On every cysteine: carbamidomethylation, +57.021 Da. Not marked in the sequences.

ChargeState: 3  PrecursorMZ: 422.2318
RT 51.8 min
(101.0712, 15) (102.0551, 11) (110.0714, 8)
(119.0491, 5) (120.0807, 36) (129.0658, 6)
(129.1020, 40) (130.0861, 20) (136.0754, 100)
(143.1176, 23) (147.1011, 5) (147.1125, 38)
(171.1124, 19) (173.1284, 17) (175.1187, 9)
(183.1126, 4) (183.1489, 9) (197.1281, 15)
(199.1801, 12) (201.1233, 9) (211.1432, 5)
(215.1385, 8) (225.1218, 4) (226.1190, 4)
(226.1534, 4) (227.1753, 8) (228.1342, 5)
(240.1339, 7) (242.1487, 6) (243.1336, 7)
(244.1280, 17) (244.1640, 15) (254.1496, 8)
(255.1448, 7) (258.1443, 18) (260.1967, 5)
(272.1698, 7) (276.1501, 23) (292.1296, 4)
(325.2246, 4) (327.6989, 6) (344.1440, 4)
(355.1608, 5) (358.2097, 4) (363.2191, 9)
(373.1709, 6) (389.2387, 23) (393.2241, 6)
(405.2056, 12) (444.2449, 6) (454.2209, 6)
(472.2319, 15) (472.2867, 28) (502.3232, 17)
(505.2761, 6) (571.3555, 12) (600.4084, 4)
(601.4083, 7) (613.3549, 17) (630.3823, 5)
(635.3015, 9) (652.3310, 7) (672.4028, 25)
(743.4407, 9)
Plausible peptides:
1) KDEVYQILEK, 0.99
Mods: none
Calculated mass: 1263.6711 Da
Explained intensity: 43%
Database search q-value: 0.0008
Cleavage: one end was not made by the enzyme
Order taken from the database: K1-D2, V4-Y5, L8-E9
Assigned peaks: 101.0712 -> Q immonium, 102.0551 -> E immonium, 129.1020 -> y1-H2O, 130.0861 -> y1-NH3, 136.0754 -> Y immonium, 147.1125 -> y1, 226.1190 -> b2-H2O, 244.1280 -> b2, 258.1443 -> y2-H2O, 344.1440 -> internal-DEV, 355.1608 -> b3-H2O, 373.1709 -> b3, 389.2387 -> y3, 502.3232 -> y4, 613.3549 -> y5-NH3, 630.3823 -> y5, 635.3015 -> b5

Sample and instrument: The sample was prepared from Homo sapiens. Recorded for this sample: strain: HEK293T; material: cell lysate; extract: anti-FLAG immunoprecipitate, 3×FLAG peptide eluate; time: 48 h after transfection. Protease for the digest: trypsin. The measurements used Q Exactive HF as the mass spectrometer and HCD for fragmentation.